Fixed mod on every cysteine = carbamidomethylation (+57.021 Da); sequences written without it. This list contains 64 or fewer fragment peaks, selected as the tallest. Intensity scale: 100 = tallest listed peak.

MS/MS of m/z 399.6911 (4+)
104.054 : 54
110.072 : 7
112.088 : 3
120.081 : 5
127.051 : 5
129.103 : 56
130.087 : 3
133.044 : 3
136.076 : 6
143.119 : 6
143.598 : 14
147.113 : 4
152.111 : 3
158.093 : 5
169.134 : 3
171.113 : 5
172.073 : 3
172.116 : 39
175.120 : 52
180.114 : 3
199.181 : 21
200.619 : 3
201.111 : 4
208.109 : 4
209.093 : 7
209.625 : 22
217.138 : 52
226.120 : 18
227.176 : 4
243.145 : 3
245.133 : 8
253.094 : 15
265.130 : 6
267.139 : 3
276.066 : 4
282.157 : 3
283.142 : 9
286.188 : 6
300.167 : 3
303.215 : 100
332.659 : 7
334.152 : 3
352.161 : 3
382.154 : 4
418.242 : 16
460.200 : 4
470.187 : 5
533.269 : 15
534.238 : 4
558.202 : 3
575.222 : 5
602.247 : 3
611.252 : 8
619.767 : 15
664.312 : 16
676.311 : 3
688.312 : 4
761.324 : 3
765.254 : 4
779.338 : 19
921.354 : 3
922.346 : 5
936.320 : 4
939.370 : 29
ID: unidentified
Precursor neutral mass: 1594.735 Da

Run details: Sample source (organism): Homo sapiens. Experimental condition: material: cell line; strain: IOSE397. enzyme=trypsin. Fragmentation by HCD.